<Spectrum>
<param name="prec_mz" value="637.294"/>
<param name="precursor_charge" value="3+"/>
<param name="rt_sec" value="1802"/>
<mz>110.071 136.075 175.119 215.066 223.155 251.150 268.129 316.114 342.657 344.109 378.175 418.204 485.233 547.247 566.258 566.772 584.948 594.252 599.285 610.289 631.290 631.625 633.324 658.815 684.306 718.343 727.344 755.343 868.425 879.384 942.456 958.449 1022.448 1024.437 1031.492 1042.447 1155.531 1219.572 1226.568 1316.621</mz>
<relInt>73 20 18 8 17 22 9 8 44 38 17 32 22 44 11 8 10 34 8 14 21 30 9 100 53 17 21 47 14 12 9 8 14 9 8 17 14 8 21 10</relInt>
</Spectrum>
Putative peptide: [Acetyl]-DGELHPSTYLAHEAGDR
Probability: 45%
Alternative assignments: [Acetyl]-DGELHPSTYIAHEAGDR, 45%
These differ only by I and L, which have the same mass.
Measured neutral mass: 1908.860 Da
Explained peaks, assuming the first: 110.071 [immonium H], 136.075 [immonium Y], 175.119 [y1], 215.066 [b2], 223.155 [internal-LH-CO], 251.150 [internal-LH], 316.114 [a3], 342.657 [y6^2], 344.109 [b3], 378.175 [y7^2], 418.204 [y4], 547.247 [y5], 566.258 [a5], 566.772 [y10^2], 584.948 [y16^3], 594.252 [b5], 610.289 [y11^2], 631.290 [parent-H2O^3], 631.625 [parent-NH3^3], 633.324 [internal-PSTYLA], 658.815 [y12^2], 684.306 [y6], 718.343 [y13-H2O^2], 727.344 [y13^2], 755.343 [y7], 868.425 [y8], 879.384 [b8], 1024.437 [b9-H2O], 1031.492 [y9], 1042.447 [b9], 1155.531 [b10], 1219.572 [y11], 1226.568 [b11], 1316.621 [y12]

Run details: The material is from Prevotella intermedia ATCC 25611 = DSM 20706. Recorded for this sample: strain: ATCC 25611. Enzymatic digestion was performed using trypsin. Spectrometer: Orbitrap Fusion Lumos.